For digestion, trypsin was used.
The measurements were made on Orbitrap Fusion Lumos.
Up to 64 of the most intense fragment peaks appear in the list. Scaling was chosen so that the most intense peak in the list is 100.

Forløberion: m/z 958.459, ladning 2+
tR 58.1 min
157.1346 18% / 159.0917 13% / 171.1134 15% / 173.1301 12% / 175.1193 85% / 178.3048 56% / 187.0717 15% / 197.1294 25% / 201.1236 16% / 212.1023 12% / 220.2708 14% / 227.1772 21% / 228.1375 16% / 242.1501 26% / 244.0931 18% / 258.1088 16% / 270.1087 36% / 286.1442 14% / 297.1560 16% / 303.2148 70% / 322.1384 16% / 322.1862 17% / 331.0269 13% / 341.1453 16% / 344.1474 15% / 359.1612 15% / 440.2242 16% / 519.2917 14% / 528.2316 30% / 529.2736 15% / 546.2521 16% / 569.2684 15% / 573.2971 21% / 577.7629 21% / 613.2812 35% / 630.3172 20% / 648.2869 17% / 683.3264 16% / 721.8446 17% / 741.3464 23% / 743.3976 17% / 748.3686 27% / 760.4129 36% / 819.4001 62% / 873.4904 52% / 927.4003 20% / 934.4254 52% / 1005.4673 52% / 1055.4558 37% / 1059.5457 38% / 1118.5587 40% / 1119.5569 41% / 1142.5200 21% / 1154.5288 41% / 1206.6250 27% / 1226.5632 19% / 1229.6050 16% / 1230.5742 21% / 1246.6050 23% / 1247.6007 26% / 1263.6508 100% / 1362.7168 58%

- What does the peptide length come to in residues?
  17 amino acid residues.

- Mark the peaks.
  1263.6508: y11; 175.1193: y1; 1362.7168: y12; 873.4904: y7; 1059.5457: y9; 760.4129: y6; 270.1087: b3-CH4SO; 1206.6250: y10; 1247.6007: y11-NH3 iso1; 1246.6050: y11-NH3; 743.3976: y6-NH3; 322.1862: y2

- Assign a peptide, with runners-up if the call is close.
  GM[+15.9949]EGYVGFAN[+0.9840]LPNQVFR
Probability correct: 98%

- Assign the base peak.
  At m/z 1263.6508 the ion is y11, which denotes the last 11 residues (GFANLPNQVFR), charge 1+.

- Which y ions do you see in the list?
  y1, y2, y6, y7, y9, y10, y11 and y12.